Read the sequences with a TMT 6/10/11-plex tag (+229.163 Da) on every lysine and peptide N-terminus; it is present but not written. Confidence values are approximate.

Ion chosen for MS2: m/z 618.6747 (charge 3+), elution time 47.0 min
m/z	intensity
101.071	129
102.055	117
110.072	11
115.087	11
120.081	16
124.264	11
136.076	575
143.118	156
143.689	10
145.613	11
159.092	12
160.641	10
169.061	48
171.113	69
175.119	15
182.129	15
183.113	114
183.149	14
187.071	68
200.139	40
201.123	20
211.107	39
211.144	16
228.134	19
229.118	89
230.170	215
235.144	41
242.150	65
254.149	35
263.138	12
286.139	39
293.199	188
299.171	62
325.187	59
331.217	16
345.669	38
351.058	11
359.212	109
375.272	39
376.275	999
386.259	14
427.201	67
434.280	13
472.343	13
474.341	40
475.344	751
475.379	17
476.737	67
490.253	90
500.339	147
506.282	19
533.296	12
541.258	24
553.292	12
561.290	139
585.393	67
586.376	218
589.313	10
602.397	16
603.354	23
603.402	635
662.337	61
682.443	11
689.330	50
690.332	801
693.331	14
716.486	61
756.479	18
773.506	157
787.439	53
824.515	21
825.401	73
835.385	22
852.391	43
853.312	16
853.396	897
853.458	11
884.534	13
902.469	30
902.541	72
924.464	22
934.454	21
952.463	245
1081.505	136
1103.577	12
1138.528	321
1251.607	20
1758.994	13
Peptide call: EMAEYVEGIQVK
Assignment confidence: near certain
Mods: only the fixed ones | Molecular formula: C77[13C]8H138N16[15N]2O25S | Error: +0.7 ppm | Bond coverage: 11 of 11 | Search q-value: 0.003 | From protein: superoxide dismutase (MnSOD, I6LKW8) | Residues: 43-54 | Observed mass: 1853.002 Da
What each peak is: 376.28 -> y1, 853.40 -> b5, 690.33 -> b4, 475.34 -> y2, 603.40 -> y3, 136.08 -> Y immonium, 1138.53 -> b8, 952.46 -> b6, 586.38 -> y3-NH3, 230.17 -> whole tag, 773.51 -> y5, 143.12 -> int(GI-CO), 561.29 -> b3, 1081.51 -> b7, 101.07 -> Q immonium, 102.06 -> E immonium, 359.21 -> b1, 490.25 -> b2, 229.12 -> int(VE), 825.40 -> a5, 171.11 -> int(GI), 187.07 -> int(EG), 585.39 -> y3-H2O, 242.15 -> int(IQ), 299.17 -> int(GIQ), 662.34 -> a4, 716.49 -> y4, 169.06 -> int(EG-H2O), 235.14 -> int(YV-CO), 200.14 -> int(QV-CO), 286.14 -> int(VEG), 211.11 -> int(VE-H2O), 924.46 -> a6, 835.39 -> b5-H2O, 934.45 -> b6-H2O, 201.12 -> int(VE-CO), 1251.61 -> b9, 228.13 -> int(QV), 756.48 -> y5-NH3, 331.22 -> a1, 884.53 -> y6-H2O, 263.14 -> int(YV), 533.30 -> a3

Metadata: The biological source of the sample is Eriocheir sinensis. Sample conditions: material: androgenic gland. Digested with trypsin. For these measurements the instrument was Q Exactive HF and fragmentation was done by HCD.